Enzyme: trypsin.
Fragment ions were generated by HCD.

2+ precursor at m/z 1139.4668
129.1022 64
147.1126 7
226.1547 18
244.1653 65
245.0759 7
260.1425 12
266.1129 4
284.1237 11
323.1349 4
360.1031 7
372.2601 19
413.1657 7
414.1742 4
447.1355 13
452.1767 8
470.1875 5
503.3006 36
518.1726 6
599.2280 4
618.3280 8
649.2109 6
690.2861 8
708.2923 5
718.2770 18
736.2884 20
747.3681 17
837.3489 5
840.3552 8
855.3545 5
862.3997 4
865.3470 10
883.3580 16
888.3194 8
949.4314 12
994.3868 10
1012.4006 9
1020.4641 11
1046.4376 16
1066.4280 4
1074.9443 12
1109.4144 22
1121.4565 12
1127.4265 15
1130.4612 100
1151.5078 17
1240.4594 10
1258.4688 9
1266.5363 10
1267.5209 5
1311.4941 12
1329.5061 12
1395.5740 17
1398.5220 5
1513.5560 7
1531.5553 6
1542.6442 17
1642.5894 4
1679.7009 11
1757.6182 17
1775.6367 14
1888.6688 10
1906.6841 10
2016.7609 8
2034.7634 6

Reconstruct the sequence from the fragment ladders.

Converting the precursor at m/z 1139.4668 (2+) to neutral mass gives 2276.919 Da.

y fragments, read from the C-terminus, starting with one water and one proton (19.018):
y1 147.1126: +128.0948 = K
y2 244.1653: +97.0527 = P
y3 372.2601: +128.0948 = K
y4 503.3006: +131.0405 = M
y5 618.3280: +115.0274 = D
y6 747.3681: +129.0401 = E
y7 862.3997: +115.0316 = D
y8 949.4314: +87.0317 = S
y9 1020.4641: +71.0327 = A
y10 1151.5078: +131.0437 = M
y11 1266.5363: +115.0285 = D
y12 1395.5740: +129.0377 = E
y13 1542.6442: +147.0702 = F
y14 1679.7009: +137.0567 = H
Remainder from the last y ion to MH+: 598.23 = a gap of unknown composition

b series, N-terminal end first, starting from the mass of a proton (1.007):
b? 284.1237: +283.1164 = possibly P + W (order not shown)
b? 470.1875: +186.0638 = possibly W, or A + D, or E + G (order not shown)
b? 599.2280: +129.0405 = E
b? 736.2884: +137.0604 = H
b? 883.3580: +147.0696 = F
b? 1012.4006: +129.0426 = E
b? 1127.4265: +115.0259 = D
b? 1258.4688: +131.0423 = M
b? 1329.5061: +71.0373 = A
b? 1531.5553: +202.0492 = possibly D + S (order not shown)
b? 1775.6367: +244.0814 = possibly D + E, or M(+15.99) + P (order not shown)
b? 1906.6841: +131.0474 = M
b? 2034.7634: +128.0793 = K
The last b ion falls 225.15 short of MH+ minus water, which corresponds to possibly K + P (order not shown)

The steps fix [283.1164 Da][186.0638 Da]EHFEDMASDEDMKPK, where a mass stands for residues that they leave open.

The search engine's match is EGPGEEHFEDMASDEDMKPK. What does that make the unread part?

EGP accounts for the 283.1164 gap (calc. 283.117).
GE accounts for the 186.0638 gap (calc. 186.064).
Peptide mass: 2276.920 Da (calculated).

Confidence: 0.99
Ions assigned: 147.11 (y1+), 244.17 (y2+), 372.26 (y3+), 503.30 (y4+), 618.33 (y5+), 747.37 (y6+), 862.40 (y7+), 949.43 (y8+), 1020.46 (y9+), 1151.51 (y10+), 1266.54 (y11+), 1395.57 (y12+), 1542.64 (y13+), 1679.70 (y14+), 840.36 (y14++), 1046.44 (y18++), 1074.94 (y19++), 284.12 (b3+), 470.19 (b5+), 599.23 (b6+), 736.29 (b7+), 883.36 (b8+), 1012.40 (b9+), 1127.43 (b10+), 1258.47 (b11+), 1329.51 (b12+), 1531.56 (b14+), 1775.64 (b16+), 888.32 (b16++), 1906.68 (b17+), 2034.76 (b18+), 129.10 (y1-H2O+), 226.15 (y2-H2O+), 266.11 (b3-H2O+), 323.13 (b4-H2O+), 452.18 (b5-H2O+), 718.28 (b7-H2O+), 865.35 (b8-H2O+), 994.39 (b9-H2O+), 1109.41 (b10-H2O+), 1240.46 (b11-H2O+), 1311.49 (b12-H2O+), 1398.52 (b13-H2O+), 1513.56 (b14-H2O+), 1642.59 (b15-H2O+), 1757.62 (b16-H2O+), 1888.67 (b17-H2O+), 2016.76 (b18-H2O+), 708.29 (a7+), 1130.46 (p-H2O++), 245.08 (int ED), 260.14 (int MK), 360.10 (int DED), 413.17 (int PGEE), 414.17 (int EHF), 447.14 (int SDED)